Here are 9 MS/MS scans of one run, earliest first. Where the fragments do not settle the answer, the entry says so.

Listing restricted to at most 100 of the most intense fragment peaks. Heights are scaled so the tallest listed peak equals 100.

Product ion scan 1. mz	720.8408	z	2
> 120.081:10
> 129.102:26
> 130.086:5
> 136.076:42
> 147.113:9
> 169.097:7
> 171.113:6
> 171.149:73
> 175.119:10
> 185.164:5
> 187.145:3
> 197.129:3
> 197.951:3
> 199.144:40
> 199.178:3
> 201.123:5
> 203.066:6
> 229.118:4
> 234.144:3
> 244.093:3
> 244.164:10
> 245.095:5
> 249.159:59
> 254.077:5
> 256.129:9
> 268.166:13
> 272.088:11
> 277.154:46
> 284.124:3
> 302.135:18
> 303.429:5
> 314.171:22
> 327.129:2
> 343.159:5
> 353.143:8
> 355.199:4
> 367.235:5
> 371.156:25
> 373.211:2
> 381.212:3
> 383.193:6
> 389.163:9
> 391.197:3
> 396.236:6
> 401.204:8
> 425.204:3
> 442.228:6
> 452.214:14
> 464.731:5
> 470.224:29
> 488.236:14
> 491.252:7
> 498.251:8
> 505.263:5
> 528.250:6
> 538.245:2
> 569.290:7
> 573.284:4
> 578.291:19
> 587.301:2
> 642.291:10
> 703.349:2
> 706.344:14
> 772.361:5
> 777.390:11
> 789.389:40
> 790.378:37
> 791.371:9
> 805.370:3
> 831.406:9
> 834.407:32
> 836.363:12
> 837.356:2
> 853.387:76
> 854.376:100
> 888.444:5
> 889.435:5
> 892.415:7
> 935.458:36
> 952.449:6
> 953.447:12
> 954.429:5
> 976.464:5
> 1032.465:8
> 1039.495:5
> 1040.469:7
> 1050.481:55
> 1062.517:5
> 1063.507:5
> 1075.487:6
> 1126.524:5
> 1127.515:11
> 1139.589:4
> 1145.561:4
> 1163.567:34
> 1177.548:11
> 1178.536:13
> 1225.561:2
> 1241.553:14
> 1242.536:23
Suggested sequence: VVDSSVPN[+0.9840]NM[+15.9949]FSK - favoured, 80%; else VVDSSVPNNM[+15.9949]FSK picked at isotope +1 - outside chance, 10%; else VVDSSVPNN[+0.9840]M[+15.9949]FSK - outside chance, 5%
Annotation (top candidate):
  854.376 y7
  171.149 a2
  199.144 b2
  790.378 y7-CH4SO
  470.224 b5-H2O
  129.102 y1-H2O
  1242.536 y11
  314.171 b3
  578.291 y5-CH4SO
  302.135 internal-VDS
  488.236 b5
  1178.536 y11-CH4SO
  836.363 y7-H2O
  953.447 y8
  1127.515 y10
  642.291 y5
  120.081 immonium F
  147.113 y1
  401.204 b4
  569.290 b6-H2O
  1040.469 y9
  383.193 b4-H2O
  528.250 y4
  130.086 y1-NH3
  1063.507 y10-CH4SO
  381.212 y3
  284.124 internal-VDS-H2O
  234.144 y2
  327.129 internal-PN[+0.9840]N
  587.301 b6
  837.356 y7-NH3
  373.211 a4

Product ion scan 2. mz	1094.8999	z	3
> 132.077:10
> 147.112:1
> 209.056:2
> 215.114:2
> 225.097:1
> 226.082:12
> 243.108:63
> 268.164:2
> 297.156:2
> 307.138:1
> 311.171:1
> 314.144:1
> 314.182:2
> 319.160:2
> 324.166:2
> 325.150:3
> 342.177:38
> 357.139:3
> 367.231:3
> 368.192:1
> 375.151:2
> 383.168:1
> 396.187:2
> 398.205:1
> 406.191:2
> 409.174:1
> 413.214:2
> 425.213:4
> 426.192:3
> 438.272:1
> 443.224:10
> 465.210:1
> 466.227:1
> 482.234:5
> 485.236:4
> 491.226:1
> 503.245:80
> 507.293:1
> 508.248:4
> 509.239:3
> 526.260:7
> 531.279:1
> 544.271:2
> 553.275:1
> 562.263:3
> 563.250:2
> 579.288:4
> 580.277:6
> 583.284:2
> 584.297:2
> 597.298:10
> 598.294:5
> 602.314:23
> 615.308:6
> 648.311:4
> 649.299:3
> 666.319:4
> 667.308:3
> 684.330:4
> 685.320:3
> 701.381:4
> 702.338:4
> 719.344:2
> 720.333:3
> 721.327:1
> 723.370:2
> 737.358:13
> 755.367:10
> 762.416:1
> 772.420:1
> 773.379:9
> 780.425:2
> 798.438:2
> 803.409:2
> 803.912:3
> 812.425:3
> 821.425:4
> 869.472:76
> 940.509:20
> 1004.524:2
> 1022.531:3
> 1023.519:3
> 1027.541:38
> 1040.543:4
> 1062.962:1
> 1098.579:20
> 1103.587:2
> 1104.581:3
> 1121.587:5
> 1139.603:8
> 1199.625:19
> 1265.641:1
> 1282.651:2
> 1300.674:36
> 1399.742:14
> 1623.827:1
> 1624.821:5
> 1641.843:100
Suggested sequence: AYQGFLEFKDVVEKNQVSTASAPAVVPSGDK picked at isotope +1 - probable, 85%
Formula: C147H229N37O48 | Calculated mass: 3280.6616 Da | Cleavages seen: 12 of 30 | Order not shown by the fragments: A1-S18, G29-D30
Annotation:
  503.245 y5
  869.472 y9
  1027.541 y11
  342.177 internal-NQV
  602.314 y6
  940.509 y10
  1098.579 y12
  1199.625 y13
  755.367 b13-NH3++
  701.381 y7
  485.236 y5-H2O
  357.139 internal-PSGD
  367.231 internal-PAVV
  268.164 internal-PAV
  584.297 y6-H2O
  319.160 y3
  406.191 y4
  772.420 y8
  147.112 y1

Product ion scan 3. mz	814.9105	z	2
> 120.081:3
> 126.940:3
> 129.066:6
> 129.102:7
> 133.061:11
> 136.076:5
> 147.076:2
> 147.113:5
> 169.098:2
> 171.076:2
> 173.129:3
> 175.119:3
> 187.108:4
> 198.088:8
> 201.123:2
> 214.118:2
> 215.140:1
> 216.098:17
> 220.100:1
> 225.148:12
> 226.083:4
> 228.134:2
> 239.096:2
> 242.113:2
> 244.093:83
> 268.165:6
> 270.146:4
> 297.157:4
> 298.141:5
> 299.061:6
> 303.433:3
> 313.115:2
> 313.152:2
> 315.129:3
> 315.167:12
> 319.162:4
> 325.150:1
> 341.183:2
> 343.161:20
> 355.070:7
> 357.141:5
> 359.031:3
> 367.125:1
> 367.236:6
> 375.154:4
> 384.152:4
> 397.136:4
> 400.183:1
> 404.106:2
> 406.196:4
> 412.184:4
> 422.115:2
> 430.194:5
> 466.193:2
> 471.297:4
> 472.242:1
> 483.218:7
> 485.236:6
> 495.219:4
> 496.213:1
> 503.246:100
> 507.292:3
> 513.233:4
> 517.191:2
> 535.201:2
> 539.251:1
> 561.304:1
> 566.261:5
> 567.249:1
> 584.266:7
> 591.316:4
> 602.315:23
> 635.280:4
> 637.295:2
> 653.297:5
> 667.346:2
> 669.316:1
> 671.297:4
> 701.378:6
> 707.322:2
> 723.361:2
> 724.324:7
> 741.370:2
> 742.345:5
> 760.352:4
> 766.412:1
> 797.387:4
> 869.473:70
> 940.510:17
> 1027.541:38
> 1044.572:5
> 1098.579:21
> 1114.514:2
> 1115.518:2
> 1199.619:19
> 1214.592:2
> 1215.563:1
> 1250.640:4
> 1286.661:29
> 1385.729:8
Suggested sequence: N[+0.9840]QVSTASAPAVVPSGDK - probable, 90%; else NQ[+0.9840]VSTASAPAVVPSGDK - outside chance, 10%
The site of the modification is ambiguous.
Formula: C68H113N19O27 | Calculated mass: 1627.8053 Da | Cleavages seen: 13 of 16 | Order not shown by the fragments: N1-Q2, P9-A10, G15-D16
Annotation (top candidate):
  503.246 y5
  244.093 b2
  869.473 y9
  1027.541 y11
  1286.661 y14
  602.315 y6
  1098.579 y12
  343.161 b3
  1199.619 y13
  216.098 a2
  940.510 y10
  315.167 a3
  1385.729 y15
  129.102 y1-H2O
  584.266 b6-H2O
  268.165 internal-PAV
  485.236 y5-H2O
  367.236 internal-PAVV
  701.378 y7
  742.345 b8-H2O
  147.113 y1
  430.194 b4
  357.141 internal-PSGD
  760.352 b8
  412.184 b4-H2O
  187.108 internal-VS
  226.083 b2-H2O
  513.233 b5-H2O
  406.196 y4
  319.162 y3
  591.316 y13-H2O++
  671.297 b7-H2O
  341.183 internal-VPSG
  242.113 internal-PSG
  169.098 internal-AP
  228.134 internal-QV
  325.150 b3-H2O

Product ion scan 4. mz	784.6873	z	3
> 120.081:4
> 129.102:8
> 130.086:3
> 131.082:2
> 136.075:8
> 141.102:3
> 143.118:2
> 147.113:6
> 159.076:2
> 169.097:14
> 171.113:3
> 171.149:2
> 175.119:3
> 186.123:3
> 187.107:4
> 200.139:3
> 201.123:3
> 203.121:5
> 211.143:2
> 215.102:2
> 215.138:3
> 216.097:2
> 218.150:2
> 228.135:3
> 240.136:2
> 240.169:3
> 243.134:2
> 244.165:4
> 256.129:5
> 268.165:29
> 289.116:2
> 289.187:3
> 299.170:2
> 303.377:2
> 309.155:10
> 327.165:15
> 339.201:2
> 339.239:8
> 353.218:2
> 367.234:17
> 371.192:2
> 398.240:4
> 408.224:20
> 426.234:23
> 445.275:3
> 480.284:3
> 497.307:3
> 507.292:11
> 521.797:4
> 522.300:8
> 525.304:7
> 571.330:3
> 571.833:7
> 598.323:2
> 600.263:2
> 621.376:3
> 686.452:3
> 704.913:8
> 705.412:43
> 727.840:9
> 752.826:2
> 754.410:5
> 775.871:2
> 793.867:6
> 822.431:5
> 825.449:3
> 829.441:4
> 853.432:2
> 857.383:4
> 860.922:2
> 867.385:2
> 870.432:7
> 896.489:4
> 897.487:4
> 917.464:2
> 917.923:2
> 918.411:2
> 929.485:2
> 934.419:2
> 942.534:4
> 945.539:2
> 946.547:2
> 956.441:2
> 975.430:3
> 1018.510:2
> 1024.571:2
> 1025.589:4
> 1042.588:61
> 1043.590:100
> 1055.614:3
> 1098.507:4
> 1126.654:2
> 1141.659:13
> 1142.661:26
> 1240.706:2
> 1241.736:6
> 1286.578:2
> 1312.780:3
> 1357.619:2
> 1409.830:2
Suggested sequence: SSNLDTM[+15.9949]PDDEFLPDRPEEK picked at isotope +1 - favoured, 70%
Annotation:
  129.102 y1-H2O
  870.432 y7
  793.867 y13++
  147.113 y1
  120.081 immonium F
  975.430 y16++
  130.086 y1-NH3
  289.116 b3
  600.263 b6-H2O
  917.923 y15++
  867.385 y14++
  1357.619 y11-NH3

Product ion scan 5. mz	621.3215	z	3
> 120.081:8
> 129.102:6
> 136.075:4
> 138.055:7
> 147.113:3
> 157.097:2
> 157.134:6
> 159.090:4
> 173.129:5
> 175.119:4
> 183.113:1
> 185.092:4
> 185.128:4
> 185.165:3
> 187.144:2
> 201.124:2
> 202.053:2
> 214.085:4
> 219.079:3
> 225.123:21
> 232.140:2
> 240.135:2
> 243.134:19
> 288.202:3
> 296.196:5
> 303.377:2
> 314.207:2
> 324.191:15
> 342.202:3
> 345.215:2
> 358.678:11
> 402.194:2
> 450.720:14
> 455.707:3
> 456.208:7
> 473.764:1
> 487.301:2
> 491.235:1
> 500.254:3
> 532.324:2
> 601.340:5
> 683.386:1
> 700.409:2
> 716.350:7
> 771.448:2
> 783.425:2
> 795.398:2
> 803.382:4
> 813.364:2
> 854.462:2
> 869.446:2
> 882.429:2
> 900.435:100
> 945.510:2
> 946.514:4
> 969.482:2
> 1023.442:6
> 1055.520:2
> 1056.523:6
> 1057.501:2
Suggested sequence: SLHSLLPYFSDPIESR picked at isotope +1 - outside chance, 25%
Annotation:
  358.678 y6++
  120.081 immonium F
  716.350 y6
  173.129 a2
  803.382 y7
  175.119 y1
  136.075 immonium Y
  201.124 b2
  402.194 y7++
  183.113 b2-H2O

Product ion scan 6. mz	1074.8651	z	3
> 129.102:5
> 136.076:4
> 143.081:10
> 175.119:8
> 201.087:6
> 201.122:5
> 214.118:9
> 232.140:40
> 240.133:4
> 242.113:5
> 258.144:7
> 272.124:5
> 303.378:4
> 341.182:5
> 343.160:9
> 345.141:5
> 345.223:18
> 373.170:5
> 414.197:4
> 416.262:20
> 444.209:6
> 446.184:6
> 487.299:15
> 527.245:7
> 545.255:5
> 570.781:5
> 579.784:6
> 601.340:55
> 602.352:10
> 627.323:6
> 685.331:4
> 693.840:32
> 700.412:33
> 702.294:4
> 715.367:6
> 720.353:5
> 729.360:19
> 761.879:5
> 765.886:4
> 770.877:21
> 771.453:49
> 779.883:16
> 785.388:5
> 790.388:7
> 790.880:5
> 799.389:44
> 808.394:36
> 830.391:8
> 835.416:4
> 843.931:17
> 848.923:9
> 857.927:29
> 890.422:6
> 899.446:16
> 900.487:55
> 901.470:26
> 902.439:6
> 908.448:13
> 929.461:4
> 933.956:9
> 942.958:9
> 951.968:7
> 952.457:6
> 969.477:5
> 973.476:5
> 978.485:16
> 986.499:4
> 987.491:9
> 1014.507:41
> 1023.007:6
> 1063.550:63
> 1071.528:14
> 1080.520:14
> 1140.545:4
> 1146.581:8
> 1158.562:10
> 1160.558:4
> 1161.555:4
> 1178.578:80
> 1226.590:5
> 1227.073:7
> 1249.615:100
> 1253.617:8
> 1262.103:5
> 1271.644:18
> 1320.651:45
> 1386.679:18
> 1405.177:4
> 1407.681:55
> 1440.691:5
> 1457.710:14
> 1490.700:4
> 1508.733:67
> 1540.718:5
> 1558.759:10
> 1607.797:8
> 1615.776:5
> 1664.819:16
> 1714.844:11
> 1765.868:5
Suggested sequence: AAAEAHHKAIGSIDAS[+27.9949]GVTSAADYEAVNAAIGR - uncertain, 45%; else AAAEAHHKAIGS[+27.9949]IDASGVTSAADYEAVNAAIGR - outside chance, 30%; else AAAEAHHK[+27.9949]AIGSIDASGVTSAADYEAVNAAIGR - outside chance, 10%
The site of the modification is ambiguous.
Annotation (top candidate):
  1249.615 y12
  1178.578 y11
  1508.733 y15
  1063.550 y10
  900.487 y9
  601.340 y6
  1407.681 y14
  771.453 y8
  1320.651 y13
  799.389 b8-NH3
  232.140 y2
  808.394 b17++
  700.412 y7
  857.927 b18++
  770.877 b16-H2O++
  416.262 y4
  345.223 y3
  899.446 b19-H2O++
  978.485 b21-H2O++
  779.883 b16++
  1664.819 y17
  487.299 y5
  1080.520 b23++
  908.448 b19++
  1714.844 b18
  143.081 b2
  1558.759 b16
  343.160 b4
  214.118 b3
  987.491 b21++
  942.958 b20-H2O++
  848.923 b18-H2O++
  175.119 y1
  1607.797 y16
  951.968 b20++
  258.144 internal-IGS
  1023.007 b22++
  201.087 internal-AE
  890.422 y18++
  272.124 internal-AAE
  345.141 internal-SAAD
  373.170 internal-GSID
  1615.776 b17
  201.122 internal-SI
  1262.103 b26++
  136.076 immonium Y
  1161.555 y11-NH3
  414.197 b5
  240.133 internal-IGS-H2O
  1160.558 y11-H2O

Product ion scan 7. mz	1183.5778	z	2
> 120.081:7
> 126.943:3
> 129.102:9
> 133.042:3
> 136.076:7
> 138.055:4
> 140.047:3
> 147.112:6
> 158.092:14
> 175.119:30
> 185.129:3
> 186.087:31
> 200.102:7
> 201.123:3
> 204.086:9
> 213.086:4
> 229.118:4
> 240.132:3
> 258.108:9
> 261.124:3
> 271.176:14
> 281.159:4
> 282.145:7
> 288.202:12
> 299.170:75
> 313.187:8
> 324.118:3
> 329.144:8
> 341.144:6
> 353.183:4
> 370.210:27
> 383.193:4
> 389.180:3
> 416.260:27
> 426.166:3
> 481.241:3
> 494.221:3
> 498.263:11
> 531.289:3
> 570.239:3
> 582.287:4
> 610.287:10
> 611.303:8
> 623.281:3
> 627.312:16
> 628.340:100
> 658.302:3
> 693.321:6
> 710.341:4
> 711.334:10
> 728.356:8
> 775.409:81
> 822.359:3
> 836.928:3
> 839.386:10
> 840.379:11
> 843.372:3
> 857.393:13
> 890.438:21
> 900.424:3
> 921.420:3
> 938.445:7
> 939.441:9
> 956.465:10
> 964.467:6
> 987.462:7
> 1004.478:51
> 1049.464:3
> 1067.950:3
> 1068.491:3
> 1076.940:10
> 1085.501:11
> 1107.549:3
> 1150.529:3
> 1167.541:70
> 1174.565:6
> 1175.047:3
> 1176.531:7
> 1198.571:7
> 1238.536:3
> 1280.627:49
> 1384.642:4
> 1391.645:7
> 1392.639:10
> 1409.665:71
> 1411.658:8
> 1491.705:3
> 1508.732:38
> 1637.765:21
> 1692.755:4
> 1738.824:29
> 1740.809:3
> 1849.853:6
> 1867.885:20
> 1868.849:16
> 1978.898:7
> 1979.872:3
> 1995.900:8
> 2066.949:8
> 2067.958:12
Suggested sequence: NALAQETEVELYNDFPDQIR picked at isotope +1 - secure, 99%
Formula: C103H157N27O37 | Calculated mass: 2364.1234 Da | Cleavages seen: 18 of 19 | Order not shown by the fragments: N1-A2
Annotation:
  628.340 y5
  775.409 y6
  299.170 b3
  1409.665 y11
  1167.541 y9
  1004.478 y8
  1280.627 y10
  1508.732 y12
  186.087 b2
  175.119 y1
  1738.824 y14
  370.210 b4
  416.260 y3
  1637.765 y13
  890.438 y7
  1867.885 y15
  627.312 b6
  158.092 a2
  271.176 a3
  857.393 b8
  2067.958 y17 iso1
  288.202 y2
  840.379 b8-NH3
  1085.501 b10
  498.263 b5
  1392.639 y11-NH3
  839.386 b8-H2O
  711.334 b7-NH3
  610.287 b6-NH3
  956.465 b9
  258.108 internal-QE
  939.441 b9-NH3
  329.144 internal-AQE
  728.356 b7
  313.187 internal-LAQ
  2066.949 y17
  200.102 internal-AQ
  282.145 b3-NH3
  136.076 immonium Y
  1391.645 y11-H2O
  938.445 b9-H2O
  987.462 y8-NH3
  1978.898 y16-NH3
  120.081 immonium F
  1174.565 prec-NH3++
  341.144 internal-PDQ
  1849.853 y15-H2O
  229.118 internal-EV
  281.159 b3-H2O
  213.086 internal-PD
  710.341 b7-H2O
  353.183 b4-NH3
  1491.705 y12-NH3
  1068.491 b10-NH3
  481.241 b5-NH3
  185.129 internal-AL
  201.123 internal-EV-CO
  531.289 y4

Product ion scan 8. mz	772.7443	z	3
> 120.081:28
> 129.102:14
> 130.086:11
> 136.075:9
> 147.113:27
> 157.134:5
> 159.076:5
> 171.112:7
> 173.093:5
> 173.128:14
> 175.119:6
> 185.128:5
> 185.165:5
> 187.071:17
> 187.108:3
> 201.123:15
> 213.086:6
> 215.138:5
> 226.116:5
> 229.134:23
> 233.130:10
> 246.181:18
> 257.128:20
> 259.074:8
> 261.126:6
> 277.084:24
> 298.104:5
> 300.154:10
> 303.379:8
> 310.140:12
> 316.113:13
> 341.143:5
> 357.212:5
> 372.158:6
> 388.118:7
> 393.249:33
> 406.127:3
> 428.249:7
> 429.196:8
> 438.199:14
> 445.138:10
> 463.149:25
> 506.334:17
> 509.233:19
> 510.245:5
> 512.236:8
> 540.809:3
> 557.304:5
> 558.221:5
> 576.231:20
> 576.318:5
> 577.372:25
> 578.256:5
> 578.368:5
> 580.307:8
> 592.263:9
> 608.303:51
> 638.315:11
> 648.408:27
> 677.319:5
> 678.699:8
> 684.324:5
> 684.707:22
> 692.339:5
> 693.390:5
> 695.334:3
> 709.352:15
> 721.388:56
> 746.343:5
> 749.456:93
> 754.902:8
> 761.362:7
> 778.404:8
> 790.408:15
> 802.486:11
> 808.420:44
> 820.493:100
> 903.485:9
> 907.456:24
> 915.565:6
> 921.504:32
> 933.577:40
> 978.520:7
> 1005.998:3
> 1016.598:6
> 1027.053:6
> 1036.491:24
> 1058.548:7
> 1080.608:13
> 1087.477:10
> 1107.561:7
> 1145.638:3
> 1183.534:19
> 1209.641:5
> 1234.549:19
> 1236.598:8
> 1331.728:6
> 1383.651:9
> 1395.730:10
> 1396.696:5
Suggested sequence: LSPPDQAVIGEEM[+15.9949]LATAALFVK - secure, 99%
Formula: C104H170N24O33S | Calculated mass: 2315.2083 Da | Cleavages seen: 17 of 21 | Order not shown by the fragments: L1-S2, P3-Q6
Annotation:
  820.493 y8
  749.456 y7
  608.303 internal-PPDQAV
  808.420 b8
  933.577 y9
  393.249 y3
  921.504 b9
  120.081 immonium F
  648.408 y6
  147.113 y1
  577.372 y5
  463.149 internal-GEEM[+15.9949]
  277.084 internal-EM[+15.9949]
  509.233 internal-PPDQA
  246.181 y2
  187.071 internal-GE
  506.334 y4
  709.352 b7
  790.408 b8-H2O
  201.123 b2
  129.102 y1-H2O
  173.128 a2
  438.199 internal-PPDQ
  316.113 internal-GEE
  1080.608 y10
  310.140 internal-PPD
  130.086 y1-NH3
  638.315 b6
  802.486 y8-H2O
  1395.730 y13
  300.154 internal-IGE
  233.130 internal-M[+15.9949]L-CO
  903.485 b9-H2O
  1383.651 b13
  754.902 y14++
  429.196 internal-IGEE
  259.074 internal-EM[+15.9949]-H2O
  1236.598 b12
  1107.561 b11
  388.118 internal-EEM[+15.9949]-H2O
  1058.548 y20++
  171.112 internal-AV
  978.520 b10
  261.126 internal-M[+15.9949]L
  915.565 y9-H2O
  213.086 internal-PD
  1331.728 y13-CH4SO
  341.143 internal-PDQ
  159.076 internal-GE-CO
  298.104 internal-GEE-H2O
  157.134 internal-LA-CO
  185.128 internal-LA
  357.212 internal-LATA
  173.093 internal-AT
  406.127 internal-EEM[+15.9949]
  540.809 y10++

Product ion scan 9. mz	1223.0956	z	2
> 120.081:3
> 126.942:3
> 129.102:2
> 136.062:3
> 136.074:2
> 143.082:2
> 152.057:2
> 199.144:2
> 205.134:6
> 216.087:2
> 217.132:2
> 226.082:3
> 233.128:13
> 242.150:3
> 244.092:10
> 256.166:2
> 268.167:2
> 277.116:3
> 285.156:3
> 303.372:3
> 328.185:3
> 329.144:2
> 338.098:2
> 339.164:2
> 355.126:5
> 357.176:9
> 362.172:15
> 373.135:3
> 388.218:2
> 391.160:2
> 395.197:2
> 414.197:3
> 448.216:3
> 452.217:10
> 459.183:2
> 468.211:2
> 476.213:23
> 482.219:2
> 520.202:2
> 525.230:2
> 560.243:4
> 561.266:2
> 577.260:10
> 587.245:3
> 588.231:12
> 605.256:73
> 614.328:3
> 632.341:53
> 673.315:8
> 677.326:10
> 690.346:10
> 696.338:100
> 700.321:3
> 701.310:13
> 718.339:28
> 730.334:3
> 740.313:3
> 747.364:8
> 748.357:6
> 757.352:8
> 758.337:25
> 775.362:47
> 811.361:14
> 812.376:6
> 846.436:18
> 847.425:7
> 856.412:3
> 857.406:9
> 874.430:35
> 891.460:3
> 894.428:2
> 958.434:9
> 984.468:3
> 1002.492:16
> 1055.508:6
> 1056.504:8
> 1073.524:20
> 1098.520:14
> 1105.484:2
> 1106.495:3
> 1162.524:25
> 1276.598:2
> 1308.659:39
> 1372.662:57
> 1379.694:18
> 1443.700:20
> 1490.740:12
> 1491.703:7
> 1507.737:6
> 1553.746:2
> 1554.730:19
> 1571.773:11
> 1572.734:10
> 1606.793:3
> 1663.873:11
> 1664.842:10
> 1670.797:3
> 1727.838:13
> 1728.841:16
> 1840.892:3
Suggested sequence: AFE[+14.0157]NELGVQAPIGFFDPFGM[+15.9949]TK - outside chance, 35%
Annotation:
  696.338 y6
  605.256 b5
  1372.662 y12
  632.341 y6-CH4SO
  775.362 b7
  1308.659 y12-CH4SO
  874.430 b8
  718.339 b6
  1162.524 y10
  758.337 b7-NH3
  476.213 b4
  1443.700 y13
  1073.524 b10
  1554.730 y14-NH3
  1379.694 y13-CH4SO
  846.436 a8
  1002.492 b9
  1728.841 y16 iso1
  362.172 b3
  811.361 y7
  1098.520 y10-CH4SO
  1727.838 y16
  701.310 b6-NH3
  588.231 b5-NH3
  1571.773 y14
  244.092 internal-NE
  577.260 a5
  690.346 a6
  452.217 y4
  677.326 internal-PIGFFD
  958.434 y8
  357.176 internal-NEL
  857.406 b8-NH3
  757.352 b7-H2O
  747.364 a7
  1056.504 b10-NH3
  1055.508 b10-H2O
  226.082 internal-NE-H2O
  984.468 b9-H2O
  414.197 internal-NELG
  856.412 b8-H2O
  587.245 b5-H2O
  285.156 internal-GVQ
  120.081 immonium F
  700.321 b6-H2O
  448.216 a4
  395.197 y3
  459.183 b4-NH3
  129.102 y1-H2O
  339.164 internal-NEL-H2O
  1553.746 y14-H2O
  388.218 y4-CH4SO
  268.167 internal-PIG

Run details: Enzymatic digestion was performed using trypsin. Precursor fragmentation: HCD.